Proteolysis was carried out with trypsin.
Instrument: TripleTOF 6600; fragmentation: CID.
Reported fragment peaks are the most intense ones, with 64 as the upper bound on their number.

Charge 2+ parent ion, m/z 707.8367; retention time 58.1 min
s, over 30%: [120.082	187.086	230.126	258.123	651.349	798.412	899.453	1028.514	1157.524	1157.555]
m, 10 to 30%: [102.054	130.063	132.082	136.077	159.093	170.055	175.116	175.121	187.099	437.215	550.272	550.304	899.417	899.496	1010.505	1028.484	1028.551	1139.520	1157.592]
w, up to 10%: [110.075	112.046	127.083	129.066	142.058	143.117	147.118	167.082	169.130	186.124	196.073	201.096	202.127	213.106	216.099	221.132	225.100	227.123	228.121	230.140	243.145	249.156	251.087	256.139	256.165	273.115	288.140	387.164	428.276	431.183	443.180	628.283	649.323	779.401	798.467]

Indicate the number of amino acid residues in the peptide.
11 residues in total.

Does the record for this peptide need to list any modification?
None.

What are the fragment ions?
175.121 [y1 +R], 437.215 [y3 +FD], 550.304 [y4 +L], 651.349 [y5 +T], 798.412 [y6 +F], 899.453 [y7 +T], 1028.514 [y8 +E], 1157.555 [y9 +E], 258.123 [b2 +AW], 387.164 [b3 +E], 273.115 [y2-NH3], 1010.505 [y8-H2O], 1139.520 [y9-H2O], 230.126 [a2], 120.082 [imm. F], 159.093 [imm. W]

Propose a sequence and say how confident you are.
AWEETFTLFDR (0.99)

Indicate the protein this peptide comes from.
Bulb-type lectin domain-containing protein (G4B88_009940, A0A7J6DN98), residues 303 to 313 (other genes whose proteins hold it: 1).

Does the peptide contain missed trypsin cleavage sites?
No missed cleavages.

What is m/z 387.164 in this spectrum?
Identity of m/z 387.164: b3 - the first 3 residues (AWE), charge 1+.